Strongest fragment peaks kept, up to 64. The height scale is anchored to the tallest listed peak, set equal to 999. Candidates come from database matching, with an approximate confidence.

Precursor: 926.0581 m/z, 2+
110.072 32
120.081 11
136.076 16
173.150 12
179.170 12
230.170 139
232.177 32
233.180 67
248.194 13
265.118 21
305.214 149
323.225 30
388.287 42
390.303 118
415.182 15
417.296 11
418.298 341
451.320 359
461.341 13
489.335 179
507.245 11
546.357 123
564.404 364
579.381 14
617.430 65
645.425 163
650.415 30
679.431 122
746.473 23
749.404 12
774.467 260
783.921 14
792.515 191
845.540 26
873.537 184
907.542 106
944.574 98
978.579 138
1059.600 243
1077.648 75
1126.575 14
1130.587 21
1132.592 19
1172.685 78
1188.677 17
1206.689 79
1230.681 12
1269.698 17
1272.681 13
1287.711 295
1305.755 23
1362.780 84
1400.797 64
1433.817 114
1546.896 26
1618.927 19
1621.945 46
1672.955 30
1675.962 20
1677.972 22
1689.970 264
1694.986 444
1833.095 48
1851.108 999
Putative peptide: (+304.21)-LAGVEVADLDIK(+304.21), 99%
Calculated monoisotopic mass: 1850.1010 Da
Mass error: +0.3 ppm
Intensity explained: 77%
Cleavages seen: 11 of 11
Protein match: Endoplasmic reticulum transmembrane protein (BCAP31, A0A9F2Q2P5)
Residues: 163-174
Taxon: Python bivittatus
Labelled peaks: 1851.108 is prec, 564.404 is y2, 451.320 is y1, 418.298 is b1, 1287.711 is b10, 774.467 is b5, 1059.600 is b8, 792.515 is y4, 873.537 is b6, 489.335 is b2, 645.425 is b4, 305.214 is cleaved tag, 978.579 is y6, 546.357 is b3, 679.431 is y3, 390.303 is a1, 1433.817 is y11, 907.542 is y5, 944.574 is b7, 1362.780 is y10, 1206.689 is y8, 1172.685 is b9, 1077.648 is y7, 617.430 is a4, 1400.797 is b11, 845.540 is a6, 1305.755 is y9, 746.473 is a5, 1269.698 is b10-H2O, 1188.677 is y8-H2O, 415.182 is int. EVAD, 461.341 is a2

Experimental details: The origin of the sample is Python bivittatus. The sample: material: heart ventricle tissue; mixed: pooled feeding timepoints (TMT multiplex). The peptides come from proteins digested with trypsin. Measurements were performed with Q Exactive HF-X as the instrument. Peaks come from MaxQuant's processed lists, in which most multiply charged fragments are given as 1+.